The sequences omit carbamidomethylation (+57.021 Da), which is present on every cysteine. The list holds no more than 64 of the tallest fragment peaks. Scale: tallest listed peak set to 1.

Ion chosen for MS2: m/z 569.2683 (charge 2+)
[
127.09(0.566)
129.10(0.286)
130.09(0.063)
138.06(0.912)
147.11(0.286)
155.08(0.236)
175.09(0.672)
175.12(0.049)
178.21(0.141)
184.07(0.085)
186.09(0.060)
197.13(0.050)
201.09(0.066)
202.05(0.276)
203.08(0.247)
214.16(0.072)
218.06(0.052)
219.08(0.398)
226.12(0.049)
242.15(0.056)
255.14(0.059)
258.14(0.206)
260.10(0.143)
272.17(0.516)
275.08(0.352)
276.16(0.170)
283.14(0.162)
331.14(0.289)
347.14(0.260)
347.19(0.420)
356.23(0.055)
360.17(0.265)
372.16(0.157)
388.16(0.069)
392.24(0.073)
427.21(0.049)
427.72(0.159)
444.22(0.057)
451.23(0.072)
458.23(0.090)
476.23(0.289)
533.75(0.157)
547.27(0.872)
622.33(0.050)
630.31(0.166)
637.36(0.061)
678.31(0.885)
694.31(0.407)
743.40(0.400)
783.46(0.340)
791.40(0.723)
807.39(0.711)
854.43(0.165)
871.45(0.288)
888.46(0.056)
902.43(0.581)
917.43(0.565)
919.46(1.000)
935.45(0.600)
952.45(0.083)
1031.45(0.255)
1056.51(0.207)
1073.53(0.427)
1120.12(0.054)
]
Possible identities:
* AM(+15.99)QLMAEAEK - firm, 98%
Modified residues: oxidation on M2 | Elemental formula: C46H80N12O17S2 | Precursor mass error: +1.3 ppm | Measured neutral mass: 1136.522 Da | Stretches of unproven order: none
What each peak is: 129.10 = y1-H2O+ | 130.09 = y1-NH3+ | 147.11 = y1+ | 155.08 = b2-CH4SO+ | 219.08 = b2+ | 258.14 = y2-H2O+ | 276.16 = y2+ | 283.14 = b3-CH4SO+ | 331.14 = y6-NH3++ | 347.14 = b3+ | 347.19 = y3+ | 451.23 = y8-H2O++ | 458.23 = y4-H2O+ | 476.23 = y4+ | 533.75 = y9++ | 547.27 = y5+ | 678.31 = y6+ | 791.40 = y7+ | 902.43 = y8-NH3+ | 919.46 = y8+

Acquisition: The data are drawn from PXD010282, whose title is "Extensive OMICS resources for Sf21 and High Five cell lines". Species in the dataset: Spodoptera frugiperda and Trichoplusia ni. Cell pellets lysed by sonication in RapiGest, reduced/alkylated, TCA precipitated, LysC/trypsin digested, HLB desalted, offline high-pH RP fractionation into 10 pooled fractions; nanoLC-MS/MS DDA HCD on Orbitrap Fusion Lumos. Sample conditions: strain: High Five; material: cells; extract: tryptic peptides, high pH reversed-phase prefractionated; method: MaxQuant Andromeda peak list, HCD FTMS. Enzymatic digestion was performed using trypsin. The software merged each recognised isotope cluster into one peak at charge 1.